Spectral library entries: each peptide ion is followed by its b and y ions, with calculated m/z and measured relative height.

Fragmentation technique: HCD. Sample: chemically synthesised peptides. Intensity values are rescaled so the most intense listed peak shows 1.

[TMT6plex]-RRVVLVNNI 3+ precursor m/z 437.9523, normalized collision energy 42
132.102 | 0.240 "y1"
246.145 | 0.020 "y2"
271.690 | 0.180 "b2^2"
321.224 | 0.180 "b3^2"
370.758 | 0.700 "b4^2"
386.271 | 0.060 "b1"
427.300 | 0.870 "b5^2"
476.835 | 0.470 "b6^2"
533.856 | 1.000 "b7^2"
542.372 | 0.110 "b2"
590.877 | 0.170 "b8^2"
740.509 | 0.040 "b4"
853.593 | 0.070 "b5"
952.662 | 0.020 "b6"
1066.705 | 0.020 "b7"

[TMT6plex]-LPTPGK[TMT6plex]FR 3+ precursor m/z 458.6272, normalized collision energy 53
175.119 | 0.460 "y1"
322.187 | 0.080 "y2"
343.254 | 1.000 "b1"
417.263 | 0.070 "y5^2"
440.307 | 0.060 "b2"
467.787 | 0.010 "y6^2"
541.355 | 0.060 "b3"
736.467 | 0.010 "y4"
833.519 | 0.060 "y5"

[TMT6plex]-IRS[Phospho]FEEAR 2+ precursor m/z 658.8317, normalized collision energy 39
175.119 | 0.520 "y1"
246.156 | 1.000 "y2"
343.254 | 0.150 "b1"
375.199 | 0.160 "y3"
471.736 | 0.030 "b5^2"
499.355 | 0.140 "b2"
504.241 | 0.020 "y4"
536.257 | 0.020 "b6^2"
651.310 | 0.140 "y5"
1071.507 | 0.030 "b6"

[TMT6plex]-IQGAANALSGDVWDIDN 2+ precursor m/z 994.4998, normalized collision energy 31
133.061 | 0.130 "y1"
248.088 | 0.424 "y2"
343.254 | 0.152 "b1"
361.172 | 0.141 "y3"
471.313 | 0.152 "b2"
476.199 | 0.054 "y4"
599.371 | 0.293 "b4"
662.278 | 0.185 "y5"
670.409 | 0.337 "b5"
784.451 | 0.457 "b6"
855.489 | 1.000 "b7"
968.573 | 0.913 "b8"
1055.605 | 0.326 "b9"
1112.626 | 0.065 "b10"
1227.653 | 0.641 "b11"
1326.721 | 0.348 "b12"
1512.801 | 0.065 "b13"
1627.828 | 0.054 "b14"

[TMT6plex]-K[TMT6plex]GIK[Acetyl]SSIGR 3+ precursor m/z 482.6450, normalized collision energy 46
173.116 | 0.020 "y3^2"
175.119 | 1.000 "y1"
232.140 | 0.180 "y2"
294.218 | 0.090 "b1^2"
322.728 | 0.270 "b2^2"
345.224 | 0.080 "y3"
379.270 | 0.200 "b3^2"
432.257 | 0.140 "y4"
464.323 | 0.460 "b4^2"
507.839 | 0.300 "b5^2"
519.289 | 0.240 "y5"
551.355 | 0.160 "b6^2"
587.428 | 0.060 "b1"
689.394 | 0.190 "y6"
802.478 | 0.040 "y7"
859.500 | 0.250 "y8"

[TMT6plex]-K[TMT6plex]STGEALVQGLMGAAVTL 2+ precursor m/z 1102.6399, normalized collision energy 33
233.150 | 0.070 "y2"
587.428 | 0.060 "b1"
662.354 | 0.020 "y7"
674.460 | 0.020 "b2"
686.914 | 0.390 "b9^2"
715.424 | 1.000 "b10^2"
771.966 | 0.950 "b11^2"
775.508 | 0.020 "b3"
832.529 | 0.020 "b4"
837.487 | 0.460 "b12^2"
865.997 | 0.770 "b13^2"
901.516 | 0.670 "b14^2"
937.034 | 0.550 "b15^2"
961.572 | 0.050 "b5"
986.569 | 0.120 "b16^2"
1032.609 | 0.080 "b6"
1037.093 | 0.040 "b17^2"
1145.693 | 0.170 "b7"
1244.761 | 0.240 "b8"
1372.820 | 0.120 "b9"
1429.842 | 0.050 "b10"
1542.926 | 0.060 "b11"
1673.966 | 0.020 "b12"

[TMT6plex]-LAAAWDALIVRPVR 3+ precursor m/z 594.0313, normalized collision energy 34
175.119 | 0.270 "y1"
343.254 | 0.130 "b1"
370.250 | 0.020 "y6^2"
371.240 | 0.120 "y3"
414.291 | 0.080 "b2"
426.793 | 0.040 "y7^2"
462.311 | 1.000 "y8^2"
485.328 | 0.150 "b3"
519.825 | 0.030 "y9^2"
527.341 | 0.010 "y4"
556.366 | 0.320 "b4"
626.410 | 0.040 "y5"
648.383 | 0.040 "y11^2"
683.901 | 0.070 "y12^2"
705.427 | 0.060 "b11^2"
719.420 | 0.190 "y13^2"
739.494 | 0.040 "y6"
742.445 | 0.040 "b5"
753.953 | 0.010 "b12^2"
803.488 | 0.160 "b13^2"
857.472 | 0.440 "b6"
923.615 | 0.040 "y8"
928.509 | 0.180 "b7"
1038.642 | 0.020 "y9"
1041.593 | 0.070 "b8"

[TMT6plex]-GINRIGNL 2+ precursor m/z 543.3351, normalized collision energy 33
132.102 | 0.130 "y1"
246.145 | 0.230 "y2"
287.192 | 0.210 "b1"
303.166 | 0.170 "y3"
335.714 | 0.720 "b4^2"
392.256 | 0.150 "b5^2"
400.276 | 0.440 "b2"
416.250 | 0.070 "y4"
420.766 | 0.160 "b6^2"
477.788 | 1.000 "b7^2"
514.319 | 0.340 "b3"
572.352 | 0.080 "y5"
686.394 | 0.160 "y6"
799.478 | 0.090 "y7"

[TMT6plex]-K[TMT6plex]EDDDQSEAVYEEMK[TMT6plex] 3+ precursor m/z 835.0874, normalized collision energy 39
294.218 | 0.030 "b1^2"
358.739 | 0.040 "b2^2"
376.276 | 0.510 "y1"
416.252 | 0.320 "b3^2"
473.766 | 0.340 "b4^2"
507.316 | 0.310 "y2"
531.279 | 1.000 "b5^2"
587.428 | 0.050 "b1"
595.309 | 0.290 "b6^2"
636.359 | 0.270 "y3"
638.825 | 0.300 "b7^2"
703.346 | 0.770 "b8^2"
738.865 | 0.570 "b9^2"
765.401 | 0.260 "y4"
788.399 | 0.120 "b10^2"
831.498 | 0.050 "b3"
928.465 | 0.290 "y5"
934.452 | 0.020 "b12^2"
946.525 | 0.040 "b4"
1027.533 | 0.070 "y6"
1061.552 | 0.080 "b5"
1098.570 | 0.040 "y7"
1189.610 | 0.030 "b6"
1227.613 | 0.020 "y8"

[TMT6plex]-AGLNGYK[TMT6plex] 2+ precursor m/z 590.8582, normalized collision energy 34
301.207 | 0.720 "b1"
358.229 | 0.390 "b2"
376.276 | 0.490 "y1"
471.313 | 0.530 "b3"
539.339 | 0.160 "y2"
585.356 | 0.380 "b4"
596.361 | 1.000 "y3"
642.377 | 0.180 "b5"
710.403 | 0.580 "y4"
805.441 | 0.250 "b6"
823.488 | 0.380 "y5"
880.509 | 0.700 "y6"

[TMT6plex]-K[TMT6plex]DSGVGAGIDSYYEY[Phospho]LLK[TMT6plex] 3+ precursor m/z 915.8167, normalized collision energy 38
294.218 | 0.040 "b1^2"
351.731 | 0.270 "b2^2"
376.276 | 0.850 "y1"
395.247 | 0.040 "b3^2"
423.758 | 0.120 "b4^2"
473.292 | 0.140 "b5^2"
489.360 | 0.530 "y2"
501.803 | 0.280 "b6^2"
537.321 | 0.290 "b7^2"
565.832 | 0.710 "b8^2"
569.293 | 0.030 "y6^2"
587.428 | 0.070 "b1"
602.444 | 0.330 "y3"
622.374 | 0.280 "b9^2"
679.888 | 1.000 "b10^2"
702.455 | 0.100 "b2"
723.404 | 0.480 "b11^2"
804.935 | 0.180 "b12^2"
845.474 | 0.260 "y4"
886.467 | 0.110 "b13^2"
945.577 | 0.110 "b5"
950.988 | 0.180 "b14^2"
974.516 | 0.130 "y5"
1002.598 | 0.110 "b6"
1072.503 | 0.060 "b15^2"
1073.635 | 0.070 "b7"
1130.657 | 0.100 "b8"
1137.579 | 0.240 "y6"
1243.741 | 0.070 "b9"
1300.643 | 0.050 "y7"
1358.768 | 0.080 "b10"
1387.675 | 0.090 "y8"
1502.702 | 0.050 "y9"